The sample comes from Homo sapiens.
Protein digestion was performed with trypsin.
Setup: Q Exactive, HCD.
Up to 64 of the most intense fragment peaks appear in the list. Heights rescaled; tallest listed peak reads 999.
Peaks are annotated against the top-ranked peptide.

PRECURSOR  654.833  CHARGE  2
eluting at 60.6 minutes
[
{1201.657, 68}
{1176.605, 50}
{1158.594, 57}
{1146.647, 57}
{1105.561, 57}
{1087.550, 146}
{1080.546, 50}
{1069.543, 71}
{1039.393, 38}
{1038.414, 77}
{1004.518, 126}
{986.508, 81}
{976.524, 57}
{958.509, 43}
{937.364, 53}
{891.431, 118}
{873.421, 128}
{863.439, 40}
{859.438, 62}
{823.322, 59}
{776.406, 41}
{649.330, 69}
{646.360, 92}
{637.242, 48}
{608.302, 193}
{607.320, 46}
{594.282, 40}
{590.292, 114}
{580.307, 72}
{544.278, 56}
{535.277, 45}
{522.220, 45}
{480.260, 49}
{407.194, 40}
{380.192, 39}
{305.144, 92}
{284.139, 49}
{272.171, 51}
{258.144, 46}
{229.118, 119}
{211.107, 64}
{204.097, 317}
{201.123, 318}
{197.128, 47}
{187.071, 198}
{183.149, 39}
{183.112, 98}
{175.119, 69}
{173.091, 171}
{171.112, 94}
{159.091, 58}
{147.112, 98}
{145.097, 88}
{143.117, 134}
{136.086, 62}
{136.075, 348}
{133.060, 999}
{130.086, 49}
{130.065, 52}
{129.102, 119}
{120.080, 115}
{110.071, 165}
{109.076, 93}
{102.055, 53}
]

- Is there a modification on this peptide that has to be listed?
  The answer is no.

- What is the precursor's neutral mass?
  A neutral mass of 1307.651 Da follows from (m/z − 1.00728) × 2.

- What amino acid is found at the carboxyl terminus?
  The residue is asparagine (N).

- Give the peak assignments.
  y1 +N = 133.06 | y2 +A = 204.10 | y3 +T = 305.14 | y9 = 1080.55 | b2 +EV = 229.12 | b5 +LEH = 608.30 | b7 +PW = 891.43 | b8 +I = 1004.52 | b9 +T = 1105.56 | b10 +A = 1176.61 | y2-17 = 187.07 | b2-18 = 211.11 | b5-18 = 590.29 | b7-18 = 873.42 | b8-18 = 986.51 | b9-18 = 1087.55 | b9-18^2 = 544.28 | b10-18 = 1158.59 | a1 = 102.06 | a2 = 201.12 | a5 = 580.31 | a7 = 863.44 | a8 = 976.52 | int(TA-28) = 145.10 | int(TA) = 173.09 | int(PW) = 284.14 | int(LEH) = 380.19 | immonium H = 110.07 | immonium W = 159.09

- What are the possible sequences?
  EVLEHPWITAN
Confidence in the match: 99%

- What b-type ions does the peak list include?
  b2, b5, b7, b8, b9 and b10.

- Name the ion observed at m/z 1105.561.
  mz=1105.561; ion=b9; description=the first 9 residues (EVLEHPWIT), charge 1+

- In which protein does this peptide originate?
  Aurora kinase A (AURKA, O14965), residues 376 to 386.

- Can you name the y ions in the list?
  y1, y2, y3 and y9.